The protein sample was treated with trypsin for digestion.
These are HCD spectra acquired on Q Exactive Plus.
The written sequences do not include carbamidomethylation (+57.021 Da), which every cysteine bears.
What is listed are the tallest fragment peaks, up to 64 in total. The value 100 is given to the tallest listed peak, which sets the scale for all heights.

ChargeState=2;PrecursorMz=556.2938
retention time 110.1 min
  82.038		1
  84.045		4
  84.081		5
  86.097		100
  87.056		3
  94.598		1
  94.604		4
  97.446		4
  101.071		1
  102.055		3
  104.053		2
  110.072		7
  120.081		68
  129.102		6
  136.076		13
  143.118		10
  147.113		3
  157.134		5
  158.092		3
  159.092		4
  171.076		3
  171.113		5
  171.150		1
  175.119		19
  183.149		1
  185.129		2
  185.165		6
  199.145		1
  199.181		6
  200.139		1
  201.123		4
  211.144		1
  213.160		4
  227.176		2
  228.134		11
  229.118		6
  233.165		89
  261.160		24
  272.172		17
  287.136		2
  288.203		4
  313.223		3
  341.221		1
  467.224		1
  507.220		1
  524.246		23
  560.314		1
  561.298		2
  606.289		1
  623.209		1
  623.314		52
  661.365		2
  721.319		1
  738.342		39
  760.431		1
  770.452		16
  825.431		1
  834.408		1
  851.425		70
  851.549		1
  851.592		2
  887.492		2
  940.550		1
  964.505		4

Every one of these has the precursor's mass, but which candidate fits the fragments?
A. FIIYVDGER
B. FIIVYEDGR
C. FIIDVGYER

C, peptide FIIDVGYER. Matched b and y ions: 5 for A, 5 for B and 8 for C.

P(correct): 99%
Fragment ions:
84.045  imm E-H2O
86.097  imm L/I
102.055  imm E
120.081  imm F
136.076  imm Y
158.092  y(1)-NH3
175.119  y(1)
199.181  int(II-CO)
201.123  int(ID-CO)
227.176  int(II)
229.118  int(ID)
233.165  a(2)
261.160  b(2)
287.136  y(2)-NH3
467.224  y(3)
507.220  y(4)-NH3
524.246  y(4)
606.289  y(5)-NH3
623.314  y(5)
721.319  y(6)-NH3
738.342  y(6)
851.425  y(7)
964.505  y(8)